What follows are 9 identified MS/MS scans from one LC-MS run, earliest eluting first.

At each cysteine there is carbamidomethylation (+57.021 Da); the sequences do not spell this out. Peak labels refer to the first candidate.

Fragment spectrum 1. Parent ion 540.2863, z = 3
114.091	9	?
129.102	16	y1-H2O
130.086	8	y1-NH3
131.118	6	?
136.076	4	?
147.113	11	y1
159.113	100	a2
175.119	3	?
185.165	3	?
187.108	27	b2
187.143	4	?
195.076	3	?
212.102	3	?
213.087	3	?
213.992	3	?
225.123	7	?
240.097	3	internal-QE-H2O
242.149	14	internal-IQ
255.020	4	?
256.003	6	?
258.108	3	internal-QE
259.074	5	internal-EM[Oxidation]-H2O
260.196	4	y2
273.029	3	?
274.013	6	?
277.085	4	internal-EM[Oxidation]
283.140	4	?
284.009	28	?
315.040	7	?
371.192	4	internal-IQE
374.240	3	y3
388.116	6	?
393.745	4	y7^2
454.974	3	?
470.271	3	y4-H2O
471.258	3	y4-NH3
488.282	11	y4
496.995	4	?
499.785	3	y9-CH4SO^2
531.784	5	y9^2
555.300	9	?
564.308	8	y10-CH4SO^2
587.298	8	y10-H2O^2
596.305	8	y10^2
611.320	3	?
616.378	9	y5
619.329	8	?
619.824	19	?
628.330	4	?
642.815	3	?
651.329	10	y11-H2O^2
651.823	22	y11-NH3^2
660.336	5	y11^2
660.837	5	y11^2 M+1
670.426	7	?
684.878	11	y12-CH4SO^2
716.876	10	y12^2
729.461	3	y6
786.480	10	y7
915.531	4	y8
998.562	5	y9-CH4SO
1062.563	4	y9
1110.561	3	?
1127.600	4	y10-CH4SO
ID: SVIQEM[Oxidation]EGLKNNLK (confidence 99%)
Formula: C68H119N19O24S; Calculated mass: 1617.8396 Da; Share of listed intensity explained: 67%; Species: Homo sapiens; Residues the ladder does not order: S1-V2

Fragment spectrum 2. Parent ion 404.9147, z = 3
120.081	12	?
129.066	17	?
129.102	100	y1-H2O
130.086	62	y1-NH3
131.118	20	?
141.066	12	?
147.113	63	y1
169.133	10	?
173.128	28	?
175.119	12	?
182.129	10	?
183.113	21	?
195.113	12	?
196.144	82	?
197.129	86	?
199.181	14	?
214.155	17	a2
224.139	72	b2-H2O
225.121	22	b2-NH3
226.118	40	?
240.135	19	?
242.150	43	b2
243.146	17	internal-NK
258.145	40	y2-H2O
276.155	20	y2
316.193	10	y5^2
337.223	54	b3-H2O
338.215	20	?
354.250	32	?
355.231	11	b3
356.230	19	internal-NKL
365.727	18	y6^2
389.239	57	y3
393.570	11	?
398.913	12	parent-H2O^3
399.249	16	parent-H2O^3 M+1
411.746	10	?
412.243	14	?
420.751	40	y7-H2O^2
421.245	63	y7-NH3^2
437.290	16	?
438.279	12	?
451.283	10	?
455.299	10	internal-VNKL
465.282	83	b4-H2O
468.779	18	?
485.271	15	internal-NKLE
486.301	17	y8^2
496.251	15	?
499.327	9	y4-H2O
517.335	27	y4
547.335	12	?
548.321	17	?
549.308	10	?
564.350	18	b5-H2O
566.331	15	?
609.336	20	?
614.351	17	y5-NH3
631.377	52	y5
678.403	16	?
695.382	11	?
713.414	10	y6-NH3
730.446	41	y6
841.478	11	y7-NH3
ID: QLLQVNKLEK (confidence 99%)
Formula: C54H97N15O16; Calculated mass: 1211.7238 Da; Share of listed intensity explained: 62%; Species: Homo sapiens; Residues the ladder does not order: Q1-L2

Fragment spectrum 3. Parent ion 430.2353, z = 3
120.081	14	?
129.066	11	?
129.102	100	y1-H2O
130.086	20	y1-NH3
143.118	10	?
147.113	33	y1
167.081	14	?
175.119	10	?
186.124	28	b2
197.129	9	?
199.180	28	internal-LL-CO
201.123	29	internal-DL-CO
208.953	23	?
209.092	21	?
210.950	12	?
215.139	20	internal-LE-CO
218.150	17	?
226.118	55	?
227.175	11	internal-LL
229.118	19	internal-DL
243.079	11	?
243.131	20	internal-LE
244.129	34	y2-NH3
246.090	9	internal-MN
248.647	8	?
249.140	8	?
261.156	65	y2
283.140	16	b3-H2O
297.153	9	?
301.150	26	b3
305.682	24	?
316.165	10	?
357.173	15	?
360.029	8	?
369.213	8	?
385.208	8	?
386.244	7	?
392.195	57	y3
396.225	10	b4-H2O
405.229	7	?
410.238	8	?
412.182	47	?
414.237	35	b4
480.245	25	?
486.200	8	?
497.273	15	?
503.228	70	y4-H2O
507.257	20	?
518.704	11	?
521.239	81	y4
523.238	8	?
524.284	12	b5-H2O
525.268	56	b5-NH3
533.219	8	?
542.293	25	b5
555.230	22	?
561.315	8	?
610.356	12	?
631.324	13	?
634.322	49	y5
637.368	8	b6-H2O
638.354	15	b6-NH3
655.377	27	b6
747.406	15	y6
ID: GKDLQLLEMNK (confidence 99%)
Formula: C55H97N15O18S; Calculated mass: 1287.6857 Da; Share of listed intensity explained: 64%; Species: Homo sapiens; Residues the ladder does not order: G1-K2

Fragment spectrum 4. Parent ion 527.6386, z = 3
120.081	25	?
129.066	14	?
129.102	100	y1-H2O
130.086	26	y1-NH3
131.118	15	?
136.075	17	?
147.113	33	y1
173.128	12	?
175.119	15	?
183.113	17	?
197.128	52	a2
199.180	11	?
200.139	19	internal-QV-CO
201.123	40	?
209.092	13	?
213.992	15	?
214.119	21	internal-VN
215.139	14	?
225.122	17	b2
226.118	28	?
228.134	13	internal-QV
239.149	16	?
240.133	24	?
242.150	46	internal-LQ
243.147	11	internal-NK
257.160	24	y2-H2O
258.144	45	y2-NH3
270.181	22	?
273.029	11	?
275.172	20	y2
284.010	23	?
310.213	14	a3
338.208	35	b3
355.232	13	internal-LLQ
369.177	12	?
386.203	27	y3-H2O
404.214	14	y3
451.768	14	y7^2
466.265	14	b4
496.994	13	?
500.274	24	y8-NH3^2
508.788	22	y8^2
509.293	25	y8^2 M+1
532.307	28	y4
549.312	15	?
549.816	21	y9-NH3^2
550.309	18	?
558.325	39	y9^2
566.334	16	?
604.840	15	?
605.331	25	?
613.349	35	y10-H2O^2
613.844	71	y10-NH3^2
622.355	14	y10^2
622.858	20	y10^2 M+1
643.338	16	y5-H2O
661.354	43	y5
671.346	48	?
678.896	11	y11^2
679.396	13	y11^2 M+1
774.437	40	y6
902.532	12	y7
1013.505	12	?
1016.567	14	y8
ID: [Gln->pyro-Glu]-QLLQVNKLEKEQK (confidence 99%)
Formula: C70H121N19O22; Calculated mass: 1579.8934 Da; Share of listed intensity explained: 67%; Species: Homo sapiens; Residues the ladder does not order: Q1-L2

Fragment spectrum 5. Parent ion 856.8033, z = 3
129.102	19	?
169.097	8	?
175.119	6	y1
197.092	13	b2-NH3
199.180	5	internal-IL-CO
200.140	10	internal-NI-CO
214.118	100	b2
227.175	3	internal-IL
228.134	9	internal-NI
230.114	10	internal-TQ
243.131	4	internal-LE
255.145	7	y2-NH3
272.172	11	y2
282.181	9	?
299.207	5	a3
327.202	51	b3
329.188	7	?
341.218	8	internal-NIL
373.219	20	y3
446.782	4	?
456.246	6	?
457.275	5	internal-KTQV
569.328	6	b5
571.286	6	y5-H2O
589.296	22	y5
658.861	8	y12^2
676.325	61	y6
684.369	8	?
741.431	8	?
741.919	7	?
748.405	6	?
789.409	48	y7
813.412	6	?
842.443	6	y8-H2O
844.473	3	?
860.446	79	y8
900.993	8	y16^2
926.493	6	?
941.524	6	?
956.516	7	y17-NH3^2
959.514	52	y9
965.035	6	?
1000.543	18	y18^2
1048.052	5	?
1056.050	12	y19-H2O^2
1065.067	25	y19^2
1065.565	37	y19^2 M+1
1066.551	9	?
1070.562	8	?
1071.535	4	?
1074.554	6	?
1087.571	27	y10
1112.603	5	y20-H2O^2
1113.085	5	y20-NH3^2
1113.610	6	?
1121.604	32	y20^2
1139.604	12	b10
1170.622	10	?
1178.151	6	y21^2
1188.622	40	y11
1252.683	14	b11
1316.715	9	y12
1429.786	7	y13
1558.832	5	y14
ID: VNILEAQNKELKTQVALSSETPR (confidence 99%)
Formula: C110H190N32O38; Calculated mass: 2567.3919 Da; Share of listed intensity explained: 84%; Species: Homo sapiens; Residues the ladder does not order: V1-N2, A6-Q7, N8-K9, S19-E20

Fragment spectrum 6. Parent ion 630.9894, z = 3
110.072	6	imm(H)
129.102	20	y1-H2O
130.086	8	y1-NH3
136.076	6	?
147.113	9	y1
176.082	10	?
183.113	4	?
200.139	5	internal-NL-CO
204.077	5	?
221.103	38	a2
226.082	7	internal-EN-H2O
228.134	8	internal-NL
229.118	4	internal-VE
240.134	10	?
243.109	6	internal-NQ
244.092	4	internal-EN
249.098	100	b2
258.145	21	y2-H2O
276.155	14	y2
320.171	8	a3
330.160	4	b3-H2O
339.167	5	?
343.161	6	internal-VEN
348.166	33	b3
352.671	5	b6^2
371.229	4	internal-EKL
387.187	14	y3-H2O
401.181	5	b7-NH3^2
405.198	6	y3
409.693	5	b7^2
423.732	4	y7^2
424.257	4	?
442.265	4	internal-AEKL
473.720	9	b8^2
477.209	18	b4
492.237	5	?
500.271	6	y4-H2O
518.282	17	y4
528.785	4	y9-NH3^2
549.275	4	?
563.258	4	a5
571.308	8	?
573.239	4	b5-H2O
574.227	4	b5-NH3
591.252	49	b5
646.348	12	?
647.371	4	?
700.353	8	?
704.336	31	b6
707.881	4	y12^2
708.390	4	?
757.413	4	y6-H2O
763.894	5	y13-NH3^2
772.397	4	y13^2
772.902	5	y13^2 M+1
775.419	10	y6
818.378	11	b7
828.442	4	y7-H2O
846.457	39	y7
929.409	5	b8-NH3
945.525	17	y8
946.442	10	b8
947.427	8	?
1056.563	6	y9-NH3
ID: [Gln->pyro-Glu]-QHVENLNQVAEKLEEK (confidence 99%)
Formula: C81H131N23O29; Calculated mass: 1889.9483 Da; Share of listed intensity explained: 87%; Species: Homo sapiens; Residues the ladder does not order: Q1-H2, E11-K12

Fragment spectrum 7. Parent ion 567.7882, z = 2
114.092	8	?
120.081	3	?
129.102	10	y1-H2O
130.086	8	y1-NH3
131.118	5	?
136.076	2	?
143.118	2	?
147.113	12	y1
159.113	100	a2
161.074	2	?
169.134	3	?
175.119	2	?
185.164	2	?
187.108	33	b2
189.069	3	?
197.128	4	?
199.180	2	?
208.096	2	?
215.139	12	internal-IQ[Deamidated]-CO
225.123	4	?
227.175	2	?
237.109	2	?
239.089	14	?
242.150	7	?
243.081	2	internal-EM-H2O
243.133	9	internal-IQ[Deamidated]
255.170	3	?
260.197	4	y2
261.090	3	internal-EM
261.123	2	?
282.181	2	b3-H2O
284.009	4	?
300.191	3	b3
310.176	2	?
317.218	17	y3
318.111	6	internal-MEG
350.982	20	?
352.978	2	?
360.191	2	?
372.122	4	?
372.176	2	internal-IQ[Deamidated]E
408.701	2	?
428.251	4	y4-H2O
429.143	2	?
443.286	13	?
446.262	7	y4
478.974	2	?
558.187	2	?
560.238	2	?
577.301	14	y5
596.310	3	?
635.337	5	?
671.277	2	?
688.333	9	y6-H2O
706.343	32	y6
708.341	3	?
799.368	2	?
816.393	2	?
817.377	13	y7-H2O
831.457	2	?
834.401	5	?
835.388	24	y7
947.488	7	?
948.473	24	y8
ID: SVIQ[Deamidated]EMEGLK (confidence 99%)
Formula: C48H83N11O18S; Calculated mass: 1133.5638 Da; Share of listed intensity explained: 69%; Species: Homo sapiens; Residues the ladder does not order: S1-V2

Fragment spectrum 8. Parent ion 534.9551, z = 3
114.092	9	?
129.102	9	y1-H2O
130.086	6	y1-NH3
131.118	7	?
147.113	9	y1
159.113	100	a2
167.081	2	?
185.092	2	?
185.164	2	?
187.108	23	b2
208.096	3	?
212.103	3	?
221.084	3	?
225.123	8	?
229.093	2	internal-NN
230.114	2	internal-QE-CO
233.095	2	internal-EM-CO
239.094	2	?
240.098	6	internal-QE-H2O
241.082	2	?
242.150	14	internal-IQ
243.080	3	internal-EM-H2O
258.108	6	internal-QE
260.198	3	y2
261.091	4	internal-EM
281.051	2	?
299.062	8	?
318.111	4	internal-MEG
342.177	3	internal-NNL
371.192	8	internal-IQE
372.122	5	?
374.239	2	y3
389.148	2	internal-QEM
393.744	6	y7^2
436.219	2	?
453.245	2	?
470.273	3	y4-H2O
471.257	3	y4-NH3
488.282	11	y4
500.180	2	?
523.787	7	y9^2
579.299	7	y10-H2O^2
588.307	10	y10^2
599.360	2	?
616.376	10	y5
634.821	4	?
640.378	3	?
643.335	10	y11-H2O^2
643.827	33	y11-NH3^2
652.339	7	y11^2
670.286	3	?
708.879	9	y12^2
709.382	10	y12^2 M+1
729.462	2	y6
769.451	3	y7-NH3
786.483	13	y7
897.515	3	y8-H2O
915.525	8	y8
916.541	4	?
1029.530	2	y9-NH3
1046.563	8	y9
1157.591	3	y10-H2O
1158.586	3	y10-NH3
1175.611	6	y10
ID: SVIQEMEGLKNNLK (confidence 99%)
Formula: C68H119N19O23S; Calculated mass: 1601.8447 Da; Share of listed intensity explained: 83%; Species: Homo sapiens; Residues the ladder does not order: S1-V2

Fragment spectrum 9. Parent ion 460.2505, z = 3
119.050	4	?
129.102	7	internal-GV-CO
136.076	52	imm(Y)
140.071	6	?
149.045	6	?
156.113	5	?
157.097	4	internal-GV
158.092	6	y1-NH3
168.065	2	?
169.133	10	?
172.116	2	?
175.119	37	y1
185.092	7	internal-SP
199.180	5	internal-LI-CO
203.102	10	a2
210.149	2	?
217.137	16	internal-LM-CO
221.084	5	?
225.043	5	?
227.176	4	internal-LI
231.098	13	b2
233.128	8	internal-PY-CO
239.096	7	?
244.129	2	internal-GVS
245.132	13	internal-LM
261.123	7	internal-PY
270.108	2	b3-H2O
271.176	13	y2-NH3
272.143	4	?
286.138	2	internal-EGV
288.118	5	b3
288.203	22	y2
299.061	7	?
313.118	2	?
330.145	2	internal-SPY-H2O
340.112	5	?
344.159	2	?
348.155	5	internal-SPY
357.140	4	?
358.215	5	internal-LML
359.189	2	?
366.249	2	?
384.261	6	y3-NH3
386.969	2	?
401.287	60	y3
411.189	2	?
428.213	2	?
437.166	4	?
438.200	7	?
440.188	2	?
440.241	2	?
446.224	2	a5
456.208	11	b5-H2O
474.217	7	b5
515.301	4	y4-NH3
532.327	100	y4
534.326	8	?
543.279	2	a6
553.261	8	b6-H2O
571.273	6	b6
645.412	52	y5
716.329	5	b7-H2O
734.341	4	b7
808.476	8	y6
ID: TEGVSPYLMLIR (confidence 99%)
Formula: C62H103N15O18S; Calculated mass: 1377.7326 Da; Share of listed intensity explained: 83%; Species: Homo sapiens; Residues the ladder does not order: T1-E2, V4-S5

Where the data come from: The sample derives from Homo sapiens. Peptides were produced with trypsin as the protease. Precursors were fragmented using HCD.